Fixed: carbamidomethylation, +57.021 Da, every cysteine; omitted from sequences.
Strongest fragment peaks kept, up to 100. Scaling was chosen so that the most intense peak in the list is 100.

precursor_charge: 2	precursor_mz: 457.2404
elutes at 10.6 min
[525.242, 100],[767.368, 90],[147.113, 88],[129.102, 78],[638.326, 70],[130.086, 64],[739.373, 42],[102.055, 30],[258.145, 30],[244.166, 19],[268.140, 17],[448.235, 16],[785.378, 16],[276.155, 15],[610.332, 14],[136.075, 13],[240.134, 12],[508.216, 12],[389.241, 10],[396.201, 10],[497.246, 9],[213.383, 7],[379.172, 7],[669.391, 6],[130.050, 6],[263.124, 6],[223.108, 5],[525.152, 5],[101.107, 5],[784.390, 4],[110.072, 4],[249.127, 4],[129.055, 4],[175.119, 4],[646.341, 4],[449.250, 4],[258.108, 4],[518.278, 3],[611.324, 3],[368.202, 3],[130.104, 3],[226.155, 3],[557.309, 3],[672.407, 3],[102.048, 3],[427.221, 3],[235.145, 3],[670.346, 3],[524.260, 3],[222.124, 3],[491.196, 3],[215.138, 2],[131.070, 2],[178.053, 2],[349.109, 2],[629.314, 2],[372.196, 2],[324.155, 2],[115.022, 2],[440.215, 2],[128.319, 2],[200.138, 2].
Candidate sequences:
* [Gln->pyro-Glu]-QRQELEK 0.99
Chemical formula: C38H64N12O14; Calculated monoisotopic mass: 912.4665 Da; Precursor mass error: -0.3 ppm; Intensity explained: 81%; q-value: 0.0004; Protein's organism: Homo sapiens; Stretches of unproven order: Q1-R2
Peak annotations: 101.11 imm(K) | 102.06 imm(E) | 129.10 y1-H2O | 130.09 y1-NH3 | 130.10 y1-H2O iso1 | 147.11 y1 | 258.11 QE internal | 258.15 y2-H2O | 263.12 b4++ | 268.14 b2 | 276.16 y2 | 368.20 a3 | 379.17 b3-NH3 | 389.24 y3 | 396.20 b3 | 448.24 parent-H2O++ | 497.25 a4 | 508.22 b4-NH3 | 518.28 y4 | 525.24 b4 | 610.33 a5 | 629.31 y5-NH3 | 638.33 b5 | 646.34 y5 | 739.37 a6 | 767.37 b6

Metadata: The sample under study is from Homo sapiens. Sample conditions: treatment: control IgG immunoprecipitation; extract: immunoprecipitate. The peptides result from digestion with trypsin. Note that the data were acquired on LTQ Orbitrap Elite with HCD fragmentation.